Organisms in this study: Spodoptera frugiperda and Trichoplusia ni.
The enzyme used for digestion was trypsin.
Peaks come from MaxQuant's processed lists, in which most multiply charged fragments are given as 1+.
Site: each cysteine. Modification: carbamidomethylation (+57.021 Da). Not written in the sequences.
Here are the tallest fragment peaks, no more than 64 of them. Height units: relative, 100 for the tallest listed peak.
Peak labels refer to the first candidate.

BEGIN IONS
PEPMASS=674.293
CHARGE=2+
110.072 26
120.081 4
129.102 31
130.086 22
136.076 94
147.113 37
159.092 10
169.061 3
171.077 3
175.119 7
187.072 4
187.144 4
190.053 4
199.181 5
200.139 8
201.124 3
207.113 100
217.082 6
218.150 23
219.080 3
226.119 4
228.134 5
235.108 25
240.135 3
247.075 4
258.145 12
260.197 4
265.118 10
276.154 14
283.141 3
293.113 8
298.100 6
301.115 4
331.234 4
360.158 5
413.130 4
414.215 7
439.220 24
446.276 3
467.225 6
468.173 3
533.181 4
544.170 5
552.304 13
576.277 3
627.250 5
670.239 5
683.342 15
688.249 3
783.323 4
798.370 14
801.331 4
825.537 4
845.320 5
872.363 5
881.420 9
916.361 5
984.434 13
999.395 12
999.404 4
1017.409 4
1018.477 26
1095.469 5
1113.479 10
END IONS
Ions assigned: y1 = 147.113, y2 = 276.154, y3 = 439.220, y4 = 552.304, y5 = 683.342, y6 = 798.370, y8 = 984.434, y9 = 1113.479, b2 = 235.108, y1-H2O = 129.102, y1-NH3 = 130.086, y2-H2O = 258.145, y9-H2O = 1095.469, a2 = 207.113, int(EG-H2O) = 169.061, int(EG) = 187.072, int(N[+0.9840]M-CO) = 219.080, int(N[+0.9840]M) = 247.075, int(YE-CO) = 265.118, int(YE) = 293.113, int(N[+0.9840]ML) = 360.158, imm Y = 136.076
Leading candidate: AYEGEN[+0.9840]MLYEK
Est. probability: 99%
Modifications: deamidation on N6 | Molecular formula: C59H86N12O22S | Monoisotopic mass: 1346.5700 Da | Share of listed intensity explained: 63% | Cleavages seen: 8 of 10 | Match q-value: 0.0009 | Observed mass: 1346.571 Da